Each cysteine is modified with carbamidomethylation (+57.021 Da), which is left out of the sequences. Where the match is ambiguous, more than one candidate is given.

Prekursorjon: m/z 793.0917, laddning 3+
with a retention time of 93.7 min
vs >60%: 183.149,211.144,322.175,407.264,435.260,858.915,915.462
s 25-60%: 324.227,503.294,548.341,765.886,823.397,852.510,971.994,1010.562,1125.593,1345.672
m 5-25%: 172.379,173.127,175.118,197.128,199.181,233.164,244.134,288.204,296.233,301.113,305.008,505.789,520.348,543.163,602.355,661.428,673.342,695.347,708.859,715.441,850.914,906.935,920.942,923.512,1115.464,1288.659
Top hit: [Gln->pyro-Glu]-QIPIIIADNAGYDSAHLVSQLR - 99%
PTMs: cyclisation to pyroglutamate on the N-terminus; Cleavages seen: 17 of 21; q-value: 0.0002; Residues whose order the peaks leave open: Q1-P3, S14-A15, S19-Q20
Explained peaks: {"175.118": "y1", "288.204": "y2", "503.294": "y4", "602.355": "y5", "715.441": "y6", "852.510": "y7", "1010.562": "y9", "505.789": "y9^2+", "1125.593": "y10", "1288.659": "y11", "1345.672": "y12", "673.342": "y12^2+", "708.859": "y13^2+", "765.886": "y14^2+", "823.397": "y15^2+", "858.915": "y16^2+", "915.462": "y17^2+", "971.994": "y18^2+", "322.175": "b3", "435.260": "b4", "548.341": "b5", "661.428": "b6", "906.935": "y17-NH3^2+", "197.128": "a2", "407.264": "a4", "520.348": "a5", "183.149": "int(IP-CO)", "211.144": "int(IP)", "301.113": "int(ADN)", "324.227": "int(IPI)"}

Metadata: The proteins had been digested by trypsin. Which instrument and fragmentation? Q Exactive HF-X and HCD.